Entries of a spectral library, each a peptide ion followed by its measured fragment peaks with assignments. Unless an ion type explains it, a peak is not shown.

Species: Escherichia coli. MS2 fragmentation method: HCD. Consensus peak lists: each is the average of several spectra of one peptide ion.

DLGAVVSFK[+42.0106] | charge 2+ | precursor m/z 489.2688
120.081 54 F immonium
143.118 20 K(ac) immonium
189.123 58 y1
201.123 999 a2
211.108 58 b2-H2O
228.135 77 internal GAV
229.118 182 b2
268.128 22 b3-H2O
286.140 182 b3
318.181 39 y2-H2O
327.203 18 internal GAVV
336.191 48 y2
357.176 60 b4
405.212 150 y3-H2O
423.224 32 y3
504.280 136 y4-H2O
603.350 82 y5-H2O
621.356 28 y5
674.385 24 y6-H2O
731.408 238 y7-H2O
749.421 71 y7
Posterior probability: 0.99